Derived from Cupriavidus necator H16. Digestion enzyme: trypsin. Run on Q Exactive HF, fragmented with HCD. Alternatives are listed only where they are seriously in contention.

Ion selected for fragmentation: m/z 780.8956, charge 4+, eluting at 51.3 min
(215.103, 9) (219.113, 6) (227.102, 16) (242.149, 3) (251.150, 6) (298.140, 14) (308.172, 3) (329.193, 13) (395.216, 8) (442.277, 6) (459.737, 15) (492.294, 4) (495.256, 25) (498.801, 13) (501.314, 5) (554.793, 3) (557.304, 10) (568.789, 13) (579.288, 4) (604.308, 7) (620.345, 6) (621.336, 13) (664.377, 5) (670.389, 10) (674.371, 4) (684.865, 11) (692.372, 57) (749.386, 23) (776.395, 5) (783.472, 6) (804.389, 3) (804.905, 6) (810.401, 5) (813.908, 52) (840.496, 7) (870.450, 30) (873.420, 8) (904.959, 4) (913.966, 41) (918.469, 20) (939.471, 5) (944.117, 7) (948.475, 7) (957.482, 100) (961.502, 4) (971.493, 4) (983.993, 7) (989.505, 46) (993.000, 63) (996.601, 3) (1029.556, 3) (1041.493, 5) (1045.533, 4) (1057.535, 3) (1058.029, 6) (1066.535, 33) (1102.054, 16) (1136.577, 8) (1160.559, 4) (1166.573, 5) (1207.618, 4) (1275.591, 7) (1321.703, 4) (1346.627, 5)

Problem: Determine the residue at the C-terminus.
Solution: It is arginine (R).

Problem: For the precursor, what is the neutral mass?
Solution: 3119.553 Da = 4 × (m/z − 1.00728).

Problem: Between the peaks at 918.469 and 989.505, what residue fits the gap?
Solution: Spacing 71.036 -> alanine (A), residue mass 71.037.

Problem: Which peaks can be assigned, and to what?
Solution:
  957.482 y17²⁺
  993.000 y18²⁺
  692.372 b7
  813.908 y14²⁺
  989.505 b10
  913.966 y16²⁺
  1066.535 y19²⁺
  870.450 y15²⁺
  495.256 b10²⁺
  749.386 y13²⁺
  918.469 b9
  227.102 internal-PE
  1102.054 y20²⁺
  459.737 b9²⁺
  298.140 internal-EAP
  621.336 b6
  498.801 y9²⁺
  568.789 b11²⁺
  684.865 y12²⁺
  1136.577 b11
  395.216 b8²⁺
  604.308 b12²⁺
  983.993 y18-H2O²⁺
  948.475 y17-H2O²⁺
  840.496 y8
  251.150 b2
  620.345 y11²⁺
  219.113 internal-AF
  804.905 y14-H2O²⁺
  1058.029 y19-NH3²⁺
  664.377 a7
  1166.573 y21²⁺
  810.401 y22³⁺
  776.395 precursor-H2O⁴⁺
  501.314 y5
  904.959 y16-H2O²⁺
  492.294 b5
  971.493 b10-H2O
  1207.618 b12
  308.172 b3
  1057.535 y19-H2O²⁺
  242.149 internal-GLA
  996.601 y9

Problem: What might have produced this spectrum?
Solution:
1) LHGLAEAPEAFASSLEEEQDRPLEVVAGR, probability 99%